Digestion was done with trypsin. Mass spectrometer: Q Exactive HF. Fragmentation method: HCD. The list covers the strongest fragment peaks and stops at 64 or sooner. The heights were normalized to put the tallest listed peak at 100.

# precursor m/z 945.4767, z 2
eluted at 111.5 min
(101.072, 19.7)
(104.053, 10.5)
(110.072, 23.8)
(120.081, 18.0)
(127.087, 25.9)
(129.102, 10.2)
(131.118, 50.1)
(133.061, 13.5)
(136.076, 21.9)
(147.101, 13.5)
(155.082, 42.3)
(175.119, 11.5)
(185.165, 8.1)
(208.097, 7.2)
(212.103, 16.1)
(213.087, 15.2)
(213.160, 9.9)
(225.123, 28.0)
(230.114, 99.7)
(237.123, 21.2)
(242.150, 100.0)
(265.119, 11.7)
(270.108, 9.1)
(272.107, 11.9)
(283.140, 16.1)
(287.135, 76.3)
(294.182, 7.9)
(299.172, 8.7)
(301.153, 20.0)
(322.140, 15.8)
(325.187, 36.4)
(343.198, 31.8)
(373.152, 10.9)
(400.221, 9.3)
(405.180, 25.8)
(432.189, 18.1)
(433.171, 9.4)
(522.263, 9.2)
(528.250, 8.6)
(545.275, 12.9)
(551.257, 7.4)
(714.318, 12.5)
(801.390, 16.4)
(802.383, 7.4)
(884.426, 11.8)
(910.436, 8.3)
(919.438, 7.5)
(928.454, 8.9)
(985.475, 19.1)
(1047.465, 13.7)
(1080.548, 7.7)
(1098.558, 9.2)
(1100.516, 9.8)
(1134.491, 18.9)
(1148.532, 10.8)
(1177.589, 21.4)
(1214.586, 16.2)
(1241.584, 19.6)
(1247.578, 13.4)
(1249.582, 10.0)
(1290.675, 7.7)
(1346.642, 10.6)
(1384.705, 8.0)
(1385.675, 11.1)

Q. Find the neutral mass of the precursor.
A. 1888.939 Da; that is (m/z − 1.00728) times 2.

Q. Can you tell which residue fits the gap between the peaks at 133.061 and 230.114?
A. Here the gap is 97.053, a match for proline (P) with its residue mass of 97.053.

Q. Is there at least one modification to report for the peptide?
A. Modifications to report: none.

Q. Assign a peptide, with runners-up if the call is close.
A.
- LQTYGLADNIHYTIGPN (confidence 99%)

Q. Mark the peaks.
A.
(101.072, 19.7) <imm(Q)>
(104.053, 10.5) <?>
(110.072, 23.8) <imm(H)>
(120.081, 18.0) <?>
(127.087, 25.9) <int(GP-CO)>
(129.102, 10.2) <?>
(131.118, 50.1) <?>
(133.061, 13.5) <y1>
(136.076, 21.9) <imm(Y)>
(147.101, 13.5) <?>
(155.082, 42.3) <int(GP)>
(175.119, 11.5) <?>
(185.165, 8.1) <?>
(208.097, 7.2) <?>
(212.103, 16.1) <y2-H2O>
(213.087, 15.2) <y2-NH3>
(213.160, 9.9) <?>
(225.123, 28.0) <b2-NH3>
(230.114, 99.7) <y2>
(237.123, 21.2) <int(TY-CO)>
(242.150, 100.0) <b2>
(265.119, 11.7) <int(TY)>
(270.108, 9.1) <y3-NH3>
(272.107, 11.9) <?>
(283.140, 16.1) <?>
(287.135, 76.3) <y3>
(294.182, 7.9) <?>
(299.172, 8.7) <?>
(301.153, 20.0) <?>
(322.140, 15.8) <int(TYG)>
(325.187, 36.4) <b3-H2O>
(343.198, 31.8) <b3>
(373.152, 10.9) <?>
(400.221, 9.3) <y4>
(405.180, 25.8) <?>
(432.189, 18.1) <?>
(433.171, 9.4) <?>
(522.263, 9.2) <?>
(528.250, 8.6) <?>
(545.275, 12.9) <b5-H2O>
(551.257, 7.4) <?>
(714.318, 12.5) <?>
(801.390, 16.4) <y7>
(802.383, 7.4) <?>
(884.426, 11.8) <?>
(910.436, 8.3) <?>
(919.438, 7.5) <?>
(928.454, 8.9) <?>
(985.475, 19.1) <?>
(1047.465, 13.7) <?>
(1080.548, 7.7) <?>
(1098.558, 9.2) <?>
(1100.516, 9.8) <?>
(1134.491, 18.9) <?>
(1148.532, 10.8) <?>
(1177.589, 21.4) <?>
(1214.586, 16.2) <y11>
(1241.584, 19.6) <?>
(1247.578, 13.4) <?>
(1249.582, 10.0) <?>
(1290.675, 7.7) <?>
(1346.642, 10.6) <?>
(1384.705, 8.0) <?>
(1385.675, 11.1) <?>

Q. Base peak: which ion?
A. It is b2 at m/z 242.150: the first 2 residues (LQ), charge 1+.

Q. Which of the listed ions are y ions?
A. y1, y2, y3, y4, y7 and y11.

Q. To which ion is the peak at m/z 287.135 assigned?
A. The ion y3 accounts for m/z 287.135: the last 3 residues (GPN), charge 1+.